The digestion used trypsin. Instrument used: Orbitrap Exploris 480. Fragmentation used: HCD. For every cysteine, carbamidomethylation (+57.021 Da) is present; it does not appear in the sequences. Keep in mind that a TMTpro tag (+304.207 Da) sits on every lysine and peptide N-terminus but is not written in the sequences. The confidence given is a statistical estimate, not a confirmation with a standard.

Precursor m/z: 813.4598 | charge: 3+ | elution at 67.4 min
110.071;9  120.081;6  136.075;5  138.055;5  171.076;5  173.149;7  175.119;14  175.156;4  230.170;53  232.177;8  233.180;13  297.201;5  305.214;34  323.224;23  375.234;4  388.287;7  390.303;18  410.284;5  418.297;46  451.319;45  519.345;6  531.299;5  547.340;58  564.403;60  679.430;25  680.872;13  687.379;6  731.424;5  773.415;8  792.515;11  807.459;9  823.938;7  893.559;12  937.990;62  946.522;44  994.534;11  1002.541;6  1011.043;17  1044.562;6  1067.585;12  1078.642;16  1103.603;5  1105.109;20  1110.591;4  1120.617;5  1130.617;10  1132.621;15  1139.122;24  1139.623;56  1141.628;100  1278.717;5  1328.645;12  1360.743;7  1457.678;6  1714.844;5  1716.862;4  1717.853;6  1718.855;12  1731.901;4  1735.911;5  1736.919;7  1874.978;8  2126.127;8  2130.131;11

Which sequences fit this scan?
IEPSSSRVAEGQTLDLK, probability 0.99

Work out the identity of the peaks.
y1 (451.319); y2 (564.403); y3 (679.430); y4 (792.515); y5 (893.559); y7 (1078.642); y9 (1278.717); y15^2 (946.522); y16^2 (1011.043); b1 (418.297); b2 (547.340); b4 (731.424); b7^2 (531.299); b10 (1360.743); b10^2 (680.872); b12^2 (773.415); b13^2 (823.938); b15 (1874.978); b15^2 (937.990); b16^2 (994.534); b7-17 (1044.562); a1 (390.303); a2 (519.345); precursor-18^3 (807.459); tag ion (305.214)